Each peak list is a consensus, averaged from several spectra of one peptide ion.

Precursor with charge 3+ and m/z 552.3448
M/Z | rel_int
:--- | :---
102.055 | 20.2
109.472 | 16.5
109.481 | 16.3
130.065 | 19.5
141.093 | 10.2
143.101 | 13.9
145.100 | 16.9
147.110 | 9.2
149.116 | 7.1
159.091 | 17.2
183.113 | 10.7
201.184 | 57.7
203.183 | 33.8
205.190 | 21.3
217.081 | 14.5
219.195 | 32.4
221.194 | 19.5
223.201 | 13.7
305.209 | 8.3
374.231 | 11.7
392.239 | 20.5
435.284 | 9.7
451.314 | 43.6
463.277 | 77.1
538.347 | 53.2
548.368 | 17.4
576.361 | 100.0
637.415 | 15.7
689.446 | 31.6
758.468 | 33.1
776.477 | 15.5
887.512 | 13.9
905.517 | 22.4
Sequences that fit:
1. (itraq8)-SALLSELVSK(itraq8), 99%
Calculated mass: 1654.0126 Da
Share of listed intensity explained: 60%
Bond coverage: 9 of 9
Protein match: Eukaryotic translation initiation factor 3 subunit A (TIF3A1, Q9LD55)
Location: 375-384
Species: Arabidopsis thaliana
Labelled peaks:
576.361,b3+
463.277,b2+
538.347,y2+
451.314,y1+
758.468,b5-H2O+
689.446,b4+
905.517,b6+
392.239,b1+
102.055,immonium E
548.368,a3+
637.415,y3+
776.477,b5+
217.081,int SE
887.512,b6-H2O+
435.284,a2+
305.209,cleaved tag

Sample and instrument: The sample material stems from Arabidopsis thaliana. The data were collected using HCD fragmentation.